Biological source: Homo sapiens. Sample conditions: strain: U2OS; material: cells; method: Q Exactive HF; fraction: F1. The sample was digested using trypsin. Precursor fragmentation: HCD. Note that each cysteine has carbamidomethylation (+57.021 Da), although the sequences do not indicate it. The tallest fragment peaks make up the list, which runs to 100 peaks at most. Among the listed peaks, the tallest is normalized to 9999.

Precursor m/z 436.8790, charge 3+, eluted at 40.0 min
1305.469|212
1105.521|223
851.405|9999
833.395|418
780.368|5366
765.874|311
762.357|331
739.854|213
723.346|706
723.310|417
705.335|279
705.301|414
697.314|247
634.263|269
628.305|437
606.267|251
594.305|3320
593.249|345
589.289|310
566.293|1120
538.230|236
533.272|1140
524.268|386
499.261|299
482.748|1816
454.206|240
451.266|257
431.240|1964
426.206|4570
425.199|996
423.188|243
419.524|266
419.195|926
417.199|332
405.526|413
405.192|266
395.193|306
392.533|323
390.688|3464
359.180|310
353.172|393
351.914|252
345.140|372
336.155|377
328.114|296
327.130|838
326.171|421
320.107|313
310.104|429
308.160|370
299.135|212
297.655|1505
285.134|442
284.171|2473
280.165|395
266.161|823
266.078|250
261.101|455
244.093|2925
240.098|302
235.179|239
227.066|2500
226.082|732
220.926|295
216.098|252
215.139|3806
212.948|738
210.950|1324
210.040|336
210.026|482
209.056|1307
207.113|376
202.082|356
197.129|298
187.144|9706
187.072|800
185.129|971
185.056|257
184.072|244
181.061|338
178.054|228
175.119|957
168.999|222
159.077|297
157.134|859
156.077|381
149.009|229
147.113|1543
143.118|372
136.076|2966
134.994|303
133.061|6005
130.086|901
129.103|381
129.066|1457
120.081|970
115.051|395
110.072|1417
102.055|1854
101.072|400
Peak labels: 851.405 [y7+] | 187.144 [int TL-CO] | 780.368 [y6+] | 426.206 [y7++] | 215.139 [int TL] | 390.688 [y6++] | 594.305 [y4+] | 136.076 [Y immonium] | 244.093 [b2+] | 227.066 [b2-NH3+] | 284.171 [y2+] | 431.240 [y3+] | 102.055 [E immonium] | 482.748 [y8++] | 147.113 [y1+] | 297.655 [y4++] | 129.066 [int AG] | 110.072 [H immonium] | 533.272 [y9++] | 185.129 [int LA] | 120.081 [F immonium] | 130.086 [y1-NH3+] | 157.134 [int LA-CO] | 327.130 [b3-H2O+] | 266.161 [y2-H2O+] | 187.072 [int GE] | 226.082 [b2-H2O+] | 723.346 [y5+] | 285.134 [int FH] | 833.395 [y7-H2O+] | 101.072 [Q immonium] | 353.172 [y5-H2O++] | 524.268 [y9-H2O++] | 129.103 [y1-H2O+] | 345.140 [b3+] | 417.199 [y7-H2O++] | 762.357 [y6-H2O+] | 197.129 [int TL-H2O] | 159.077 [int GE-CO] | 328.114 [b3-NH3+] | 705.335 [y5-H2O+] | 216.098 [a2+] | 697.314 [b7-H2O+]
Best hit: N[Deamidated]QTLAGEYFHK (60%); or NQ[Deamidated]TLAGEYFHK (40%)